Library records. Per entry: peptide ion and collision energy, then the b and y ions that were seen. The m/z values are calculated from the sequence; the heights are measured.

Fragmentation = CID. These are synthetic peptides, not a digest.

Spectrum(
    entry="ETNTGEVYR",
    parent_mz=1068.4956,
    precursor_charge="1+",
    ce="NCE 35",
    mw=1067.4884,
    ions={338.182: (0.03, "y2"), 437.251: (0.27, "y3"), 566.293: (0.03, "y4"), 623.315: (0.09, "y5"), 632.252: (0.05, "b6"), 724.362: (0.13, "y6"), 731.321: (0.02, "b7"), 838.405: (0.07, "y7"), 894.384: (0.01, "b8"), 939.453: (1.00, "y8")}
)

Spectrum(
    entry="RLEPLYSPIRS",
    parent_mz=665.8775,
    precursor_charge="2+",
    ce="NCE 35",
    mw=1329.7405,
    ions={270.192: (0.11, "b2"), 386.721: (0.01, "b6^2+"), 399.235: (0.52, "b3"), 430.237: (0.02, "b7^2+"), 466.764: (0.02, "y8^2+"), 472.288: (0.07, "y4"), 478.764: (0.01, "b8^2+"), 496.288: (0.01, "b4"), 535.306: (0.01, "b9^2+"), 559.320: (0.08, "y5"), 609.372: (0.12, "b5"), 613.356: (0.53, "b10^2+"), 722.383: (0.06, "y6"), 772.435: (0.21, "b6"), 835.467: (0.02, "y7"), 859.467: (0.35, "b7"), 932.520: (1.00, "y8"), 956.520: (0.02, "b8"), 1061.563: (0.09, "y9"), 1069.604: (0.14, "b9"), 1174.647: (0.12, "y10")}
)

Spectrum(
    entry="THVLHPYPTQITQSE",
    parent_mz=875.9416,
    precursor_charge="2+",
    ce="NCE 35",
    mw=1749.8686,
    ions={338.182: (0.05, "b3"), 363.151: (0.05, "y3"), 451.266: (0.05, "b4"), 464.199: (0.05, "y4"), 473.251: (0.02, "b8^2+"), 523.775: (0.05, "b9^2+"), 577.283: (0.02, "y5"), 587.804: (0.09, "b10^2+"), 588.325: (0.21, "b5"), 644.346: (0.19, "b11^2+"), 650.812: (0.05, "y11^2+"), 685.378: (0.07, "b6"), 694.870: (0.19, "b12^2+"), 705.341: (0.12, "y6"), 756.888: (0.02, "y13^2+"), 758.899: (0.63, "b13^2+"), 802.415: (1.00, "b14^2+"), 806.389: (0.05, "y7"), 825.418: (0.07, "y14^2+"), 848.441: (0.40, "b7"), 903.442: (0.23, "y8"), 1046.542: (0.02, "b9"), 1066.505: (0.05, "y9"), 1163.558: (0.19, "y10"), 1174.600: (0.12, "b10"), 1287.684: (0.42, "b11"), 1300.617: (0.07, "y11"), 1388.732: (0.12, "b12"), 1413.701: (0.02, "y12"), 1512.769: (0.05, "y13")}
)

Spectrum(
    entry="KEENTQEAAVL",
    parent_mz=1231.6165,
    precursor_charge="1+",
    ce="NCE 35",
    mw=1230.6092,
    ions={501.230: (0.01, "b4"), 602.278: (0.02, "b5"), 730.337: (0.04, "b6"), 859.379: (0.10, "b7"), 930.416: (0.14, "b8"), 1001.453: (0.34, "b9"), 1100.522: (1.00, "b10")}
)

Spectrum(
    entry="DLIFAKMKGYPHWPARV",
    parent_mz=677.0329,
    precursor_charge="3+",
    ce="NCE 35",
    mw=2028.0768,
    ions={229.118: (0.17, "b2"), 314.682: (0.06, "y5^2+"), 342.202: (0.11, "b3"), 383.211: (0.05, "y6^2+"), 410.225: (0.03, "b7^2+"), 431.738: (0.38, "y7^2+"), 442.277: (0.47, "y4"), 474.273: (0.03, "b8^2+"), 489.271: (0.06, "b4"), 502.784: (0.08, "b9^2+"), 513.269: (0.14, "y8^2+"), 541.780: (0.14, "y9^2+"), 560.308: (0.50, "b5"), 584.315: (0.09, "b10^2+"), 605.828: (0.25, "y10^2+"), 628.357: (0.53, "y5"), 632.842: (0.20, "b11^2+"), 688.403: (0.03, "b6"), 701.371: (0.14, "b12^2+"), 735.395: (0.30, "y12^2+"), 765.415: (0.22, "y6"), 770.914: (0.28, "y13^2+"), 794.411: (0.34, "b13^2+"), 819.443: (0.08, "b7"), 842.937: (0.14, "b14^2+"), 844.448: (1.00, "y14^2+"), 862.468: (0.31, "y7"), 878.456: (0.09, "b15^2+"), 900.990: (0.61, "y15^2+"), 947.538: (0.06, "b8"), 956.506: (0.09, "b16^2+"), 957.532: (0.05, "y16^2+"), 1004.560: (0.05, "b9"), 1025.532: (0.08, "y8"), 1082.553: (0.11, "y9"), 1167.623: (0.08, "b10"), 1210.648: (0.02, "y10")}
)